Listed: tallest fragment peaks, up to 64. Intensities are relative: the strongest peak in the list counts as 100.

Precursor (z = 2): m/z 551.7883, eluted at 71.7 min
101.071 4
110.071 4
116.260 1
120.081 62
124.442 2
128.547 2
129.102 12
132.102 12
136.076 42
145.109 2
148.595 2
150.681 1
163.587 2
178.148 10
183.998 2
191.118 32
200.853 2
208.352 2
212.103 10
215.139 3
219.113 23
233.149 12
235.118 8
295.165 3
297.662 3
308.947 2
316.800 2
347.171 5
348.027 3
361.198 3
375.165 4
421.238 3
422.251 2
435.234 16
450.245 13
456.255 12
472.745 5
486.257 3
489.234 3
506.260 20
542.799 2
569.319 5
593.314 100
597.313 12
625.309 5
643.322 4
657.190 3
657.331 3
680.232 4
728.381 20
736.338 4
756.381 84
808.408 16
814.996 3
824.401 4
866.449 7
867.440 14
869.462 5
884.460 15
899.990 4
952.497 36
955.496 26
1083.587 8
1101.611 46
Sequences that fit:
#1 FAQIHPNYL [confident]
PTMs: none; Formula: C53H75N13O13; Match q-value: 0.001; Precursor neutral mass: 1101.562 Da; Order not shown by the fragments: P6-N7
What each peak is: 132.102 is y1; 295.165 is y2; 506.260 is y4; 643.322 is y5; 884.460 is y7; 955.496 is y8; 219.113 is b2; 347.171 is b3; 597.313 is b5; 808.408 is b7; 489.234 is y4-NH3; 867.440 is y7-NH3; 191.118 is a2; 569.319 is a5; 375.165 is internal PNY; 450.245 is internal AQIH; 101.071 is immonium Q; 110.071 is immonium H; 120.081 is immonium F; 136.076 is immonium Y

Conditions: organism=Homo sapiens. Recorded for this sample: strain: CD4.221 HLA-C*03:03 transfectant; material: B cell line cells; treatment: HIV-1 NL4-3 infection; extract: HLA class I-bound peptides (W6/32 immunoprecipitation). The experiment did not involve protease digestion of the sample. These spectra were measured on Orbitrap Fusion Lumos.